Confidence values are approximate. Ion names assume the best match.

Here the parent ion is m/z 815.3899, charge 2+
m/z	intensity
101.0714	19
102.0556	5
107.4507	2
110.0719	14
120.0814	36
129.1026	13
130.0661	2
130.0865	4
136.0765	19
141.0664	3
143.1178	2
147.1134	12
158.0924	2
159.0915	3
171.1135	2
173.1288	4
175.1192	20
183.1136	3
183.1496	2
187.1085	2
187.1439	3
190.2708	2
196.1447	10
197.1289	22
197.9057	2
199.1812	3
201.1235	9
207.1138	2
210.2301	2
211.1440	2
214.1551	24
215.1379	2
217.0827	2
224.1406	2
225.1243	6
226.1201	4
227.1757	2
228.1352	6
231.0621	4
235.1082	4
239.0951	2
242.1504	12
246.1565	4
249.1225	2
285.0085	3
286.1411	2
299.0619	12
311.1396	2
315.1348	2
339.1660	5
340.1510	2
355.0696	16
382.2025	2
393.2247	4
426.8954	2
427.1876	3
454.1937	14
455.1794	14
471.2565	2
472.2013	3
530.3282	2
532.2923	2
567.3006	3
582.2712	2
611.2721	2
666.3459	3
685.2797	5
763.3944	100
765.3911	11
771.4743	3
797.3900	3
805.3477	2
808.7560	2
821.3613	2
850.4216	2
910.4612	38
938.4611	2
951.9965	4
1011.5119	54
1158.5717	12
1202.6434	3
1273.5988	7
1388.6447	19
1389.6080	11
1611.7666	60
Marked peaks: y1 175.12, y2 246.16, y3 393.22, y5 666.35, y6 763.39, y6²⁺ 382.20, y7 910.46, y8 1011.51, y9 1158.57, y10 1273.60, y11 1388.64, b2 242.15, b4 472.20, y1-NH3 158.09, b2-H2O 224.14, b2-NH3 225.12, b3-H2O 339.17, b3-NH3 340.15, b4-H2O 454.19, b4-NH3 455.18, a1 101.07, a2 214.16, DD internal 231.06, FT internal 249.12, F immonium 120.08
Top candidate: QLDDFTFPC(cam)LFAR 99%
Calculated mass: 1628.7657 Da
Precursor error: -0.3 ppm
Matched intensity: 55%
Bond coverage: 10 of 12
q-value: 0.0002
Protein: propanoyl-CoA C-acyltransferase (Tb08.26A17.500, Q57XD5)
Protein positions: 173-185
Precursor neutral mass: 1628.765 Da

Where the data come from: The sample derives from Trypanosoma brucei. Recorded for this sample: material: cells; time: bloodstream form. The peptides result from digestion with trypsin. MS used: Q Exactive. The peak lists were processed by MaxQuant, which moves fragments of known charge to their 1+ m/z.